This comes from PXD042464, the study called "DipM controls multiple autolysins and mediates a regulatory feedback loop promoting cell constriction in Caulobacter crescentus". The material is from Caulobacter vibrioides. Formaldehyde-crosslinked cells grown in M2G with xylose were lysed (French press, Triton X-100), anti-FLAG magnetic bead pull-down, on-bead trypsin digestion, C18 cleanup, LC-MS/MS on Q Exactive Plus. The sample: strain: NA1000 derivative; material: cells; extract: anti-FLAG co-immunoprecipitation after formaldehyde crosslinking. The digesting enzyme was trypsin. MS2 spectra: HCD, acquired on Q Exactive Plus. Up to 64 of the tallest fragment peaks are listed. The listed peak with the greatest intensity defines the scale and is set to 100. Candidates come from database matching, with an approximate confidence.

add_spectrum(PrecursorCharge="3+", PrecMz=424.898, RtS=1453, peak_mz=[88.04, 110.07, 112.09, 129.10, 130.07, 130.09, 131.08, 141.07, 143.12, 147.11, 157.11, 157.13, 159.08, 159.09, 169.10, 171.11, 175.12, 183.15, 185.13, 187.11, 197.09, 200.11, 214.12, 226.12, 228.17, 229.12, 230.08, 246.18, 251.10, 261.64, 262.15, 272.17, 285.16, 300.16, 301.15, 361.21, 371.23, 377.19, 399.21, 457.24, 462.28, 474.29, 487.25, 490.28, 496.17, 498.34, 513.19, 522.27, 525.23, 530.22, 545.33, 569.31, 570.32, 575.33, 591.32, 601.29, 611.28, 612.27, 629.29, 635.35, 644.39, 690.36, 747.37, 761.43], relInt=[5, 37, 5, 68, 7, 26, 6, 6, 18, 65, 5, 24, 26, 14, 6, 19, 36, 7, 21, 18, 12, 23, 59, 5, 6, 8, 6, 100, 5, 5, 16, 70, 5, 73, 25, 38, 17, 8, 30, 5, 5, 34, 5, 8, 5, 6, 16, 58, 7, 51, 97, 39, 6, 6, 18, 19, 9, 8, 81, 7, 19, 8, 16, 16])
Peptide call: NDKGDVVALDVK (confidence 0.99)
Mods: none
Theoretical neutral mass: 1271.6721 Da
Matched intensity: 49%
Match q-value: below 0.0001
Protein: Co-chaperonin GroES (groES, B8H164)
Organism: Caulobacter vibrioides
Observed mass: 1271.672 Da
Peak identities: {"246.18": "y2+", "545.33": "y5+", "629.29": "b6+", "300.16": "internal-ALD", "129.10": "y1-H2O+", "147.11": "y1+", "530.22": "b5+", "361.21": "y3+", "474.29": "y4+", "130.09": "y1-NH3+", "644.39": "y6+", "601.29": "a6+", "513.19": "b5-NH3+", "611.28": "b6-H2O+", "612.27": "b6-NH3+", "230.08": "b2+", "228.17": "y2-H2O+", "88.04": "D immonium"}